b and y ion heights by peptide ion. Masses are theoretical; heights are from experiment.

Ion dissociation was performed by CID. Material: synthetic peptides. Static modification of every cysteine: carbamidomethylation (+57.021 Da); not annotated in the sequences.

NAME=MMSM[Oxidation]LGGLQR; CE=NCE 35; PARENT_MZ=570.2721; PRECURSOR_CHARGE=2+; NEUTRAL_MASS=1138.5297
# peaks
175.119 | 40 y1
263.088 | 170 b2
303.178 | 130 y2
350.120 | 60 b3
395.716 | 10 y7++
416.262 | 70 y3
439.232 | 390 y8++
473.283 | 260 y4
497.156 | 100 b4
504.752 | 190 y9++
530.305 | 840 y5
610.240 | 240 b5
643.389 | 350 y6
667.261 | 140 b6
724.283 | 40 b7
790.424 | 150 y7
837.367 | 80 b8
877.456 | 1000 y8
965.425 | 110 b9
1008.497 | 80 y9
//

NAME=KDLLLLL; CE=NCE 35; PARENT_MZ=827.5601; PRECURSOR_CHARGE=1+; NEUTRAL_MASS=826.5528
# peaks
244.129 | 30 b2
357.213 | 140 b3
470.297 | 160 b4
471.354 | 10 y4
583.381 | 490 b5
584.438 | 30 y5
696.465 | 1000 b6
//

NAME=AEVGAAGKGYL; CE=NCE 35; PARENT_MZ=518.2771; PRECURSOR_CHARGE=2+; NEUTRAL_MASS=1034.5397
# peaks
201.087 | 480 b2
295.165 | 70 y2
300.155 | 280 b3
340.192 | 30 y7++
352.187 | 60 y3
357.177 | 100 b4
371.198 | 30 b9++
418.237 | 850 y9++
428.214 | 300 b5
452.730 | 410 b10++
480.282 | 60 y4
482.759 | 50 y10++
499.251 | 530 b6
537.303 | 830 y5
556.273 | 50 b7
608.340 | 680 y6
679.377 | 240 y7
684.367 | 130 b8
736.399 | 1000 y8
741.389 | 130 b9
835.467 | 680 y9
904.452 | 910 b10
//

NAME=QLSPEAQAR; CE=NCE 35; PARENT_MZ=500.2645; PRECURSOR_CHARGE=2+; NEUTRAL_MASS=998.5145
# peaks
175.119 | 40 y1
242.150 | 200 b2
246.156 | 160 y2
329.182 | 100 b3
336.177 | 1000 y6++
374.215 | 200 y3
379.693 | 230 y7++
426.235 | 30 b4
436.235 | 10 y8++
445.252 | 200 y4
574.294 | 30 y5
626.314 | 10 b6
671.347 | 390 y6
758.379 | 330 y7
//

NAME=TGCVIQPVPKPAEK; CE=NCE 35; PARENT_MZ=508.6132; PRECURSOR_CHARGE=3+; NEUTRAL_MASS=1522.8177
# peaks
159.076 | 20 b2
319.107 | 140 b3
335.200 | 30 y6++
418.175 | 100 b4
433.261 | 100 y8++
444.245 | 60 y4
497.290 | 120 y9++
531.260 | 50 b5
553.832 | 870 y10++
603.366 | 1000 y11++
659.318 | 60 b6
669.393 | 170 y6
683.382 | 610 y12++
711.892 | 160 y13++
865.514 | 120 y8
//

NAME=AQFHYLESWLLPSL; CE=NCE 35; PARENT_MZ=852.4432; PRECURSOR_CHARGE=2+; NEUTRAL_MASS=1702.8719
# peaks
316.187 | 380 y3
429.271 | 80 y4
542.355 | 20 y5
638.311 | 30 b10++
694.854 | 40 b11++
728.434 | 30 y6
743.380 | 50 b12++
760.378 | 20 b6
786.896 | 50 b13++
815.466 | 30 y7
816.925 | 10 y13++
889.420 | 40 b7
976.452 | 30 b8
1162.532 | 60 b9
1275.616 | 170 b10
1388.700 | 1000 b11
//

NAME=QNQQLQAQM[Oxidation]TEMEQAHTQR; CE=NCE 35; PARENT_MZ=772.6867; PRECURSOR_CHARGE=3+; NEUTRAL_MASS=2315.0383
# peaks
243.109 | 19 b2
303.178 | 38 y2
371.167 | 75 b3
404.225 | 132 y3
435.215 | 38 y7++
499.226 | 38 b4
500.735 | 75 y8++
541.284 | 132 y4
565.256 | 19 y9++
612.310 | 151 b5
615.780 | 94 y10++
689.298 | 208 y11++
740.369 | 245 b6
753.327 | 321 y12++
811.406 | 19 b7
869.422 | 57 y7
909.417 | 1000 y15++
956.917 | 38 b16++
973.446 | 472 y16++
1000.463 | 57 y8
1037.476 | 321 y17++
1071.471 | 19 b18++
1094.497 | 38 y18++
1129.505 | 19 y9
1230.553 | 19 y10
//

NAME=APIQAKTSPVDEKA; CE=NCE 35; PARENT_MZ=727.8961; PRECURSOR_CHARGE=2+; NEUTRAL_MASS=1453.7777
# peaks
218.150 | 40 y2
282.181 | 30 b3
347.193 | 260 y3
355.713 | 10 b7++
373.190 | 20 y7++
399.229 | 20 b8++
410.240 | 130 b4
447.756 | 20 b9++
462.219 | 110 y4
481.277 | 130 b5
487.761 | 40 y9++
497.290 | 40 b10++
523.280 | 20 y10++
554.803 | 80 b11++
561.288 | 10 y5
587.309 | 130 y11++
609.372 | 150 b6
619.325 | 180 b12++
643.851 | 250 y12++
658.341 | 270 y6
683.372 | 1000 b13++
692.378 | 490 y13++
710.420 | 570 b7
745.373 | 130 y7
797.452 | 200 b8
846.420 | 220 y8
894.504 | 30 b9
974.515 | 220 y9
993.573 | 180 b10
1045.552 | 250 y10
1108.600 | 660 b11
1173.611 | 80 y11
1237.642 | 280 b12
1286.695 | 40 y12
//

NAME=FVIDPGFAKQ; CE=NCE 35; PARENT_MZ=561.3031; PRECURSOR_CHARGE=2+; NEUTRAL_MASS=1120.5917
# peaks
247.144 | 460 b2
275.171 | 70 y2
324.179 | 70 y6++
346.208 | 60 y3
360.228 | 90 b3
438.235 | 130 y8++
475.255 | 490 b4
487.769 | 40 y9++
488.269 | 30 b9++
493.277 | 40 y4
550.298 | 70 y5
629.329 | 20 b6
647.351 | 1000 y6
762.378 | 410 y7
776.398 | 90 b7
847.435 | 110 b8
875.462 | 810 y8
974.531 | 20 y9
975.530 | 140 b9
//

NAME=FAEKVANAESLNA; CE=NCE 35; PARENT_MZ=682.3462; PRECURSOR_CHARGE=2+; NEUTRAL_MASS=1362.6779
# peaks
204.098 | 150 y2
219.113 | 50 b2
317.182 | 70 y3
348.155 | 110 b3
380.703 | 20 b7++
404.214 | 250 y4
416.222 | 20 b8++
476.250 | 220 b4
480.743 | 20 b9++
508.772 | 30 y10++
524.259 | 160 b10++
533.257 | 330 y5
573.293 | 290 y11++
575.319 | 310 b5
580.801 | 140 b11++
604.294 | 330 y6
608.812 | 230 y12++
637.822 | 820 b12++
646.356 | 920 b6
718.337 | 420 y7
760.399 | 430 b7
789.374 | 170 y8
831.436 | 620 b8
888.442 | 230 y9
960.479 | 860 b9
1016.537 | 80 y10
1047.510 | 330 b10
1145.580 | 60 y11
1160.595 | 1000 b11
1216.617 | 20 y12
//

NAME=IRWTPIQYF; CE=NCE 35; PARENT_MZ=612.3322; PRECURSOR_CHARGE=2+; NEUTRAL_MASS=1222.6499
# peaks
270.192 | 30 b2
329.150 | 320 y2
448.261 | 80 b7++
456.272 | 20 b3
457.208 | 90 y3
529.793 | 1000 b8++
557.319 | 250 b4
667.345 | 200 y5
767.456 | 130 b6
768.393 | 90 y6
895.515 | 450 b7
954.472 | 40 y7
1058.578 | 110 b8
//

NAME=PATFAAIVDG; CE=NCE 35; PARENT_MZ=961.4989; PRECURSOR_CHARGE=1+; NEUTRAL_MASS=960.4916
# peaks
290.135 | 10 y3
403.219 | 40 y4
417.213 | 30 b4
474.256 | 20 y5
488.250 | 90 b5
545.293 | 20 y6
559.287 | 490 b6
672.372 | 1000 b7
692.361 | 20 y7
771.440 | 880 b8
793.409 | 10 y8
864.446 | 20 y9
886.467 | 840 b9
//

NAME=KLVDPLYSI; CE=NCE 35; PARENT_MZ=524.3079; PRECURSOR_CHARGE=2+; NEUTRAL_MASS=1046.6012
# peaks
219.134 | 480 y2
242.186 | 10 b2
341.255 | 200 b3
382.197 | 170 y3
415.245 | 50 b7++
456.282 | 280 b4
458.761 | 300 b8++
495.281 | 10 y4
592.334 | 270 y5
666.419 | 280 b6
707.361 | 220 y6
806.429 | 20 y7
829.482 | 1000 b7
916.514 | 370 b8
//

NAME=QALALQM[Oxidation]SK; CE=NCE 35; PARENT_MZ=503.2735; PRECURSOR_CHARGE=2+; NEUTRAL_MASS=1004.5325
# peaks
200.103 | 118 b2
234.145 | 118 y2
313.187 | 177 b3
347.184 | 177 y6++
381.180 | 235 y3
384.224 | 118 b4
403.726 | 294 y7++
509.239 | 588 y4
622.323 | 1000 y5
693.360 | 588 y6
806.444 | 294 y7
859.434 | 59 b8
//